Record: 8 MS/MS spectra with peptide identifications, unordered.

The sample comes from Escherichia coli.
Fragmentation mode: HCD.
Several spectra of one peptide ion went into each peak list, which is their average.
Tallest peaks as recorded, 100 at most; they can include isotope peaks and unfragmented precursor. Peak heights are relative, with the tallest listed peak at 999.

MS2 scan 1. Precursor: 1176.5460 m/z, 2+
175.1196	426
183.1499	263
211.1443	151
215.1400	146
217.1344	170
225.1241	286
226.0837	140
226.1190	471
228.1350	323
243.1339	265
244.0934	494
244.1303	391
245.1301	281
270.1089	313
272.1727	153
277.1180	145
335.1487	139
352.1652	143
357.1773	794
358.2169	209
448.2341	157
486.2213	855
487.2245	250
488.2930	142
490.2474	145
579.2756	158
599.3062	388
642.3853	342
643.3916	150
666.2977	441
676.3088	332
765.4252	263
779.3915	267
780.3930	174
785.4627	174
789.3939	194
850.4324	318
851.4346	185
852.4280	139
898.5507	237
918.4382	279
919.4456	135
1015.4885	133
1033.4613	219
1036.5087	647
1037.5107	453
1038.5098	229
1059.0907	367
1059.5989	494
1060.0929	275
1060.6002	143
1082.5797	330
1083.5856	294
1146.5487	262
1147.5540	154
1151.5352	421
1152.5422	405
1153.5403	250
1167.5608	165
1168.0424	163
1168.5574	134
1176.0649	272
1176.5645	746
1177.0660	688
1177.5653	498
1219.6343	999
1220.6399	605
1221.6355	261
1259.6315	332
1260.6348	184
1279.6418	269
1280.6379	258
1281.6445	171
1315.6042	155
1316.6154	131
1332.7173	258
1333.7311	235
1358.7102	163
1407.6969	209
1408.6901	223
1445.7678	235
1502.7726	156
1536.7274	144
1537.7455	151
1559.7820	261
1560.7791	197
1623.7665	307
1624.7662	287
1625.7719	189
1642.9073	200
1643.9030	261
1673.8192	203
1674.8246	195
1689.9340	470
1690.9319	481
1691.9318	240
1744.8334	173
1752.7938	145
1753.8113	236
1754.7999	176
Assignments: {"175.1196": "y1", "335.1487": "y2", "448.2341": "y3", "579.2756": "y4", "666.2977": "y5", "779.3915": "y6", "850.4324": "y7", "1036.5087": "y8", "1151.5352": "y9", "1279.6418": "y10", "1408.6901": "y11", "1537.7455": "y12", "1753.8113": "y14", "243.1339": "b2", "357.1773": "b3", "486.2213": "b4", "599.3062": "b5", "225.1241": "b2-H2O", "215.1400": "a2", "1167.5608": "parent-H2O^2", "1168.0424": "parent-NH3^2", "1176.5645": "parent^2", "487.2245": "b4 iso1", "780.3930": "y6 iso1", "851.4346": "y7 iso1", "852.4280": "y7 iso2", "1037.5107": "y8 iso1", "1038.5098": "y8 iso2", "1152.5422": "y9 iso1", "1153.5403": "y9 iso2", "1168.5574": "parent-NH3^2 iso1", "1177.0660": "parent^2 iso1", "1177.5653": "parent^2 iso2", "1280.6379": "y10 iso1", "1281.6445": "y10 iso2", "1754.7999": "y14 iso1"}
Rank 1: [Acetyl]-SINELESEQ[Deamidated]KDWALSMLC[Carbamidomethyl]R (very high, 99%)
Chemical formula: C99H158N26O36S2

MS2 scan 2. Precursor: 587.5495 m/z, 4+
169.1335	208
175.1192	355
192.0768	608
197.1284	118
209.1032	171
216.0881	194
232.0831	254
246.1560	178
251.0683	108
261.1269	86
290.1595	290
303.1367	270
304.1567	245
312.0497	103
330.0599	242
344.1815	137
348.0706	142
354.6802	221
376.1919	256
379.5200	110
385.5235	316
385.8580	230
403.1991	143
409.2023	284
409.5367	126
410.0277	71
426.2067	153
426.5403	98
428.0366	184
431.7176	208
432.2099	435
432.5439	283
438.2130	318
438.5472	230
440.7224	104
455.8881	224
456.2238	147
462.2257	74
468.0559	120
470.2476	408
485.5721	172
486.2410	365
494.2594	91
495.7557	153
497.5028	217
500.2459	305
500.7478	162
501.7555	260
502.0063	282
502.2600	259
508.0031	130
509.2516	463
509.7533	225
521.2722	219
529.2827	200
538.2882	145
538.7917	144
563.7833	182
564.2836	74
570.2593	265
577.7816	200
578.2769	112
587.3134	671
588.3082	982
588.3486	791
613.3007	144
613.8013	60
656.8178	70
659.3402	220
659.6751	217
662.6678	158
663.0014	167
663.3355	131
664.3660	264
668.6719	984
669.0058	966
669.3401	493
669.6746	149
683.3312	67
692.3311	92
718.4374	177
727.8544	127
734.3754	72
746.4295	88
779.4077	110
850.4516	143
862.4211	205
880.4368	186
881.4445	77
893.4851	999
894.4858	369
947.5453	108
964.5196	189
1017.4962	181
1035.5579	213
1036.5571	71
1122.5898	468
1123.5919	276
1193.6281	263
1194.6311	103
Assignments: {"344.1815": "y3", "893.4851": "y8", "964.5196": "y9", "1035.5579": "y10", "1122.5898": "y11", "1193.6281": "y12", "734.3754": "y14^2", "470.2476": "b6", "304.1567": "b7^2", "354.6802": "b8^2", "880.4368": "b10", "440.7224": "b10^2", "1017.4962": "b11", "509.2516": "b11^2", "577.7816": "b12^2", "385.5235": "b12^3", "613.3007": "b13^2", "409.2023": "b13^3", "656.8178": "b14^2", "438.2130": "b14^3", "692.3311": "b15^2", "727.8544": "b16^2", "485.5721": "b16^3", "668.6719": "b21^3", "862.4211": "b10-H2O", "431.7176": "b10-H2O^2", "432.2099": "b10-NH3^2", "500.2459": "b11-H2O^2", "683.3312": "b15-H2O^2", "169.1335": "internal-PV-CO", "197.1284": "internal-PV", "209.1032": "internal-HA", "385.8580": "b12^3 iso1", "409.5367": "b13^3 iso1", "438.5472": "b14^3 iso1", "500.7478": "b11-H2O^2 iso1", "509.7533": "b11^2 iso1", "578.2769": "b12^2 iso1", "613.8013": "b13^2 iso1", "669.0058": "b21^3 iso1", "669.3401": "b21^3 iso2", "669.6746": "b21^3 iso3", "881.4445": "b10 iso1", "894.4858": "y8 iso1", "1036.5571": "y10 iso1", "1123.5919": "y11 iso1", "1194.6311": "y12 iso1"}
Rank 1: RGAAGGHTATHHASAAPARPQPVE (very high, 99%)
Chemical formula: C98H155N37O31

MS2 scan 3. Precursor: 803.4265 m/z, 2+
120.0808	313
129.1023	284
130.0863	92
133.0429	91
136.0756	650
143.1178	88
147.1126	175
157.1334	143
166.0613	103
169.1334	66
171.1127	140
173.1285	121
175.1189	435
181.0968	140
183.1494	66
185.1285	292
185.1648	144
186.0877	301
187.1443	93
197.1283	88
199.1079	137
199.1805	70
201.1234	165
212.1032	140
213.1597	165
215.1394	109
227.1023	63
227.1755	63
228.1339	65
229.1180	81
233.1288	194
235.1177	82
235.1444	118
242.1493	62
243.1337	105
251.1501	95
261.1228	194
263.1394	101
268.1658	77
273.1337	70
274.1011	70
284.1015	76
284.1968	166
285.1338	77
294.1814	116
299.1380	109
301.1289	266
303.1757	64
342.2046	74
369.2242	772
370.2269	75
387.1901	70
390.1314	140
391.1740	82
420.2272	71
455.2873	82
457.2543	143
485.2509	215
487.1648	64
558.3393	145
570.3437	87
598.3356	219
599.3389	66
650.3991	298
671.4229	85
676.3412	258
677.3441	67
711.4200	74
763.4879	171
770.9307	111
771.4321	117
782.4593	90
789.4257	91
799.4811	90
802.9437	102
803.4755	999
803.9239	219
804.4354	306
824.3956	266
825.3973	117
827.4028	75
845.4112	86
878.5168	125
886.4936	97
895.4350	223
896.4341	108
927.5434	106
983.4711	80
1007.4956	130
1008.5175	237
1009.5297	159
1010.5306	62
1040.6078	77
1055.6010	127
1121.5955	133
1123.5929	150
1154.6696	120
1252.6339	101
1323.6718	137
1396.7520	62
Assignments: {"147.1126": "y1", "420.2272": "y3", "824.3956": "y7", "895.4350": "y8", "1008.5175": "y9", "1121.5955": "y10", "201.1234": "b2", "485.2509": "b4", "598.3356": "b5", "711.4200": "b6", "782.4593": "b7", "129.1023": "y1-H2O", "130.0863": "y1-NH3", "173.1285": "a2", "457.2543": "a4", "570.3437": "a5", "120.0808": "imm F", "133.0429": "imm C(cam)", "136.0756": "imm Y", "599.3389": "b5 iso1", "825.3973": "y7 iso1", "896.4341": "y8 iso1", "1009.5297": "y9 iso1", "1010.5306": "y9 iso2"}
Rank 1: SLFHLIAPSGYC[Carbamidomethyl]IK (very high, 99%)
Chemical formula: C75H116N18O19S | Organism: Escherichia coli

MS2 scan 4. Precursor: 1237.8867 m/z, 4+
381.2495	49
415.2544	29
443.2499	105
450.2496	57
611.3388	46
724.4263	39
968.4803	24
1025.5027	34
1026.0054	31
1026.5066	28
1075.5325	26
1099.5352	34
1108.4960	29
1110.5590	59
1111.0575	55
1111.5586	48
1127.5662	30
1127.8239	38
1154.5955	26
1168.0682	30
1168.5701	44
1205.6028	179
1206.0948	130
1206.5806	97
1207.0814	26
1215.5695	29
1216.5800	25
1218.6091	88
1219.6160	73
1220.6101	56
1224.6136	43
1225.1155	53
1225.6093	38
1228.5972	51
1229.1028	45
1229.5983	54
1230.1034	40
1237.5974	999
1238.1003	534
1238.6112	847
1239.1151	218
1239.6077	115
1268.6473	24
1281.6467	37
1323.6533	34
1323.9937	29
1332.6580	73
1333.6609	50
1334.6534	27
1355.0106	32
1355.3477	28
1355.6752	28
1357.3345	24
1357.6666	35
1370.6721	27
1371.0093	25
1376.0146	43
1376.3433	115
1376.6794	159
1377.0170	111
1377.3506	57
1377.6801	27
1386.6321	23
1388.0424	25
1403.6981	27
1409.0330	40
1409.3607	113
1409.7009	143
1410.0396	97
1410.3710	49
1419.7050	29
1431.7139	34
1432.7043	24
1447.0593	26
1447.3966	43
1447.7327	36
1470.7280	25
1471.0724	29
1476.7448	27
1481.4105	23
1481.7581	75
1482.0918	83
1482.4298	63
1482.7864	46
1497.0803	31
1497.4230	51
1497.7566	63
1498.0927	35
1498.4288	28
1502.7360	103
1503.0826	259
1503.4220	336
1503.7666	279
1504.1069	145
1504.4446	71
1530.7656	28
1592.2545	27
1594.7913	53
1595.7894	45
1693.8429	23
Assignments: {"450.2496": "y3", "1218.6091": "y10", "1332.6580": "y11", "1431.7139": "y12", "1594.7913": "y13", "1693.8429": "y14", "968.4803": "y16^2", "1025.5027": "y17^2", "1110.5590": "y19^2", "1168.0682": "y20^2", "1224.6136": "y21^2", "1476.7448": "y25^2", "1376.0146": "y37^3", "1409.0330": "y38^3", "443.2499": "b4", "611.3388": "b6", "724.4263": "b7", "1268.6473": "y11-CH4SO", "415.2544": "a4", "381.2495": "internal-PAIV", "1026.0054": "y17^2 iso1", "1026.5066": "y17^2 iso2", "1111.0575": "y19^2 iso1", "1111.5586": "y19^2 iso2", "1168.5701": "y20^2 iso1", "1219.6160": "y10 iso1", "1220.6101": "y10 iso2", "1225.1155": "y21^2 iso1", "1225.6093": "y21^2 iso2", "1333.6609": "y11 iso1", "1334.6534": "y11 iso2", "1376.3433": "y37^3 iso1", "1376.6794": "y37^3 iso2", "1377.0170": "y37^3 iso3", "1409.3607": "y38^3 iso1", "1409.7009": "y38^3 iso2", "1410.0396": "y38^3 iso3", "1432.7043": "y12 iso1", "1595.7894": "y13 iso1"}
Rank 1: SLELPAIVGTGSVTSQVKNDDYLILDAVNNQVYVNPTNEVIDKM[Oxidation]R (high, 90%)
Chemical formula: C215H351N57O74S | Organism: Escherichia coli

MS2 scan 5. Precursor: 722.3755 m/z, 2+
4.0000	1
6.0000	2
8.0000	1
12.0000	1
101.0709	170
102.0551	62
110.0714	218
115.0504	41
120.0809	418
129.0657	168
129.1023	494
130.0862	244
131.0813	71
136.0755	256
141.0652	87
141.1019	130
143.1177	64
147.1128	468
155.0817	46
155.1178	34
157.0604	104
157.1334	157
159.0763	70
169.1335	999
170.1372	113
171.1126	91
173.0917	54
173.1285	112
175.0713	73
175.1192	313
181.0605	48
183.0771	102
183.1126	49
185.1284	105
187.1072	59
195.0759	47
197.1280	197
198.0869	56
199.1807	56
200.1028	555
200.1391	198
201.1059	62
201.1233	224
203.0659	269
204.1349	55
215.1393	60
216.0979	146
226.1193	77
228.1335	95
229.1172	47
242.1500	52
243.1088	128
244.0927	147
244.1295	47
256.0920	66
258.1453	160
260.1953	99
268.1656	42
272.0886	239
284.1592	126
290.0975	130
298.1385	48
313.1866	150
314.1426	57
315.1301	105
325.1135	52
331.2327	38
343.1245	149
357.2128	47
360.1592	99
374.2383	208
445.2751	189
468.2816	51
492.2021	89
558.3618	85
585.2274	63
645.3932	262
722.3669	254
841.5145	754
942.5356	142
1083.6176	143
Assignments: {"147.1128": "y1", "260.1953": "y2", "374.2383": "y3", "445.2751": "y4", "558.3618": "y5", "645.3932": "y6", "841.5145": "y8", "1083.6176": "y11", "203.0659": "b2", "290.0975": "b3", "129.1023": "y1-H2O", "130.0862": "y1-NH3", "357.2128": "y3-NH3", "272.0886": "b3-H2O", "343.1245": "b4-H2O", "585.2274": "b7-H2O", "175.0713": "a2", "722.3669": "parent^2", "198.0869": "internal-SAG-H2O", "216.0979": "internal-SAG", "243.1088": "internal-GGQ", "284.1592": "internal-PVS", "314.1426": "internal-AGGQ", "468.2816": "internal-PVSLA", "101.0709": "imm Q"}
Rank 1: SN[Deamidated]SAGGQPVSLANLK (very high, 99%)
Chemical formula: C60H102N18O23 | Organism: Escherichia coli

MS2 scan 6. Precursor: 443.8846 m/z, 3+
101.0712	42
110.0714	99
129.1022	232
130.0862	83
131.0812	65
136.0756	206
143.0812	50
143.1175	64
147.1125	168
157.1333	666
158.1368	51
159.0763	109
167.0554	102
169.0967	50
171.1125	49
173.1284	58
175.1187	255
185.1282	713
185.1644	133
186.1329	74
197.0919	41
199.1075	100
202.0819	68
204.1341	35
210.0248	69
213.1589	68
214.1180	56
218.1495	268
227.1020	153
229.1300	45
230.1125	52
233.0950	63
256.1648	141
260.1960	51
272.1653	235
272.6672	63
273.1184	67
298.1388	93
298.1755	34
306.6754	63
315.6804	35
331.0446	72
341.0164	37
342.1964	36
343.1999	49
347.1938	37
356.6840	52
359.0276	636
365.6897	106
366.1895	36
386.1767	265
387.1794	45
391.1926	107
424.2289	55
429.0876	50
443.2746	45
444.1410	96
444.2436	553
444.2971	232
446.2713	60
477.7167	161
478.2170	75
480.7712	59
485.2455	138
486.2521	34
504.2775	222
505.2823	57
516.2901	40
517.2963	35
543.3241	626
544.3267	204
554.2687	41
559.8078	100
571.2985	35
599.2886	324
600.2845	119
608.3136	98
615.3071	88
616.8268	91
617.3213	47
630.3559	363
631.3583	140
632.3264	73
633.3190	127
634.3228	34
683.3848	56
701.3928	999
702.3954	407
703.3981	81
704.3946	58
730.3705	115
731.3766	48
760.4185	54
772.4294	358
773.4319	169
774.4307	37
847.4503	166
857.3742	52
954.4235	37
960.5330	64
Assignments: {"175.1187": "y1", "391.1926": "y3", "504.2775": "y4", "633.3190": "y5", "730.3705": "y6", "365.6897": "y6^2", "386.1767": "b3", "485.2455": "b4", "273.1184": "y2-NH3", "615.3071": "y5-H2O", "356.6840": "y6-H2O^2", "366.1895": "y6^2 iso1", "387.1794": "b3 iso1", "486.2521": "b4 iso1", "505.2823": "y4 iso1", "634.3228": "y5 iso1", "731.3766": "y6 iso1"}
Rank 1: RNDVN[Deamidated]PEITDR (very high, 99%)
Chemical formula: C53H88N18O22

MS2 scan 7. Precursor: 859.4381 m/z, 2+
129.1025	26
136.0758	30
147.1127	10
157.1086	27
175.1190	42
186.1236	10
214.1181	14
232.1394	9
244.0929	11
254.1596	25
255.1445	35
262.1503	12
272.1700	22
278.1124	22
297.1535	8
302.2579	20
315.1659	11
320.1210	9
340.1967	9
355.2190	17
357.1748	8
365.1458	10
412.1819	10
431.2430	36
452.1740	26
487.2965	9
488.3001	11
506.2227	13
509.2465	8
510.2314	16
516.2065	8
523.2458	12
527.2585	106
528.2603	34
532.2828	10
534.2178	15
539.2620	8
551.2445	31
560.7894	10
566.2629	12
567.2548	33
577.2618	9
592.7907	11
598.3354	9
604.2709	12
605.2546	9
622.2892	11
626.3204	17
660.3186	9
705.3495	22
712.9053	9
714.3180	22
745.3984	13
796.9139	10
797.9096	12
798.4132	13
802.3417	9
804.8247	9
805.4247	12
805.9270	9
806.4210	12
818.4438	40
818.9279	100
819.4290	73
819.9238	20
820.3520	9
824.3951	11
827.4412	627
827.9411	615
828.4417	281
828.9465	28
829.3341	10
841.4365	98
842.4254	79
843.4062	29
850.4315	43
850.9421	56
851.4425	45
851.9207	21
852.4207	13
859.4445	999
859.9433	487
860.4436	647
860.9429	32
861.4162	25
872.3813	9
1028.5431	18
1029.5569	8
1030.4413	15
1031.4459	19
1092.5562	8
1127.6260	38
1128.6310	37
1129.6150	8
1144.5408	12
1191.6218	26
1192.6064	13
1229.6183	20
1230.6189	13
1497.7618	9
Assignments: {"175.1190": "y1", "272.1700": "y2", "1092.5562": "y10", "1191.6218": "y11", "254.1596": "b2", "527.2585": "b5", "626.3204": "b6", "592.7907": "b12^2", "157.1086": "y1-H2O", "255.1445": "y2-NH3", "1028.5431": "y10-CH4SO", "1127.6260": "y11-CH4SO", "1497.7618": "y15-CH4SO", "509.2465": "b5-H2O", "510.2314": "b5-NH3", "705.3495": "b7-H2O", "805.4247": "b8-NH3", "598.3354": "a6", "827.4412": "parent-CH4SO^2", "850.4315": "parent-H2O^2", "850.9421": "parent-NH3^2", "859.4445": "parent^2", "136.0758": "imm Y", "528.2603": "b5 iso1", "806.4210": "b8-NH3 iso1", "827.9411": "parent-CH4SO^2 iso1", "828.4417": "parent-CH4SO^2 iso2", "828.9465": "parent-CH4SO^2 iso3", "851.4425": "parent-NH3^2 iso1", "859.9433": "parent^2 iso1", "860.4436": "parent^2 iso2", "860.9429": "parent^2 iso3", "1029.5569": "y10-CH4SO iso1", "1128.6310": "y11-CH4SO iso1", "1192.6064": "y11 iso1"}
Rank 1: RPGTDVPVTGGM[Oxidation]YVPR (high, 90%)
Chemical formula: C74H120N22O23S

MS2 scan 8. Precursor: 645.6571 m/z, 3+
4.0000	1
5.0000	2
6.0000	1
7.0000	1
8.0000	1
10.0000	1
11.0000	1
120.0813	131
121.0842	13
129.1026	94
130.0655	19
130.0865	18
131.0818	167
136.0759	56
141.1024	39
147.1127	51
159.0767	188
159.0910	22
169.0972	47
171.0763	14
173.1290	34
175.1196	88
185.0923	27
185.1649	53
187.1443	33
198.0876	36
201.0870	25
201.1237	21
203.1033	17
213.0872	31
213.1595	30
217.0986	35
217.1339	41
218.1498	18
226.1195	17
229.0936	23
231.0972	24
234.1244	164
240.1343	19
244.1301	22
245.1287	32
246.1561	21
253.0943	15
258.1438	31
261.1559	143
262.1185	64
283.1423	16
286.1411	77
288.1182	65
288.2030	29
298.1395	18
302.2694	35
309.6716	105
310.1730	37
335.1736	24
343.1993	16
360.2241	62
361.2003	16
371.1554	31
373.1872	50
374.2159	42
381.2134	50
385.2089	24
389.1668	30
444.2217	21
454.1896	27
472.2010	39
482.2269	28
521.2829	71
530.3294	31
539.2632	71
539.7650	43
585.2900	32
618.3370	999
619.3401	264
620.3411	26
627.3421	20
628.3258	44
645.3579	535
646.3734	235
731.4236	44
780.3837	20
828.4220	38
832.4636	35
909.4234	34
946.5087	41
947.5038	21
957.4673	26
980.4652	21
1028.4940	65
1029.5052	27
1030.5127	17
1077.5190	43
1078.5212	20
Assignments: {"175.1196": "y1", "246.1561": "y2", "374.2159": "y3", "521.2829": "y4", "618.3370": "y5", "309.6716": "y5^2", "731.4236": "y6", "832.4636": "y7", "946.5087": "y8", "159.0767": "b2", "288.1182": "b3", "389.1668": "b4", "371.1554": "b4-H2O", "472.2010": "b5-H2O", "585.2900": "b6-H2O", "131.0818": "a2", "185.0923": "internal-TT-H2O", "201.0870": "internal-AE", "203.1033": "internal-TT", "213.0872": "internal-ET-H2O", "217.1339": "internal-PF-CO", "229.0936": "internal-NN", "231.0972": "internal-ET", "245.1287": "internal-PF", "373.1872": "internal-PFQ", "444.2217": "internal-PFQA", "120.0813": "imm F", "121.0842": "imm F iso1", "310.1730": "y5^2 iso1", "619.3401": "y5 iso1", "620.3411": "y5 iso2", "947.5038": "y8 iso1"}
Rank 1: SAETTLNNGTNTIPFQAR (very high, 99%)
Chemical formula: C81H131N25O30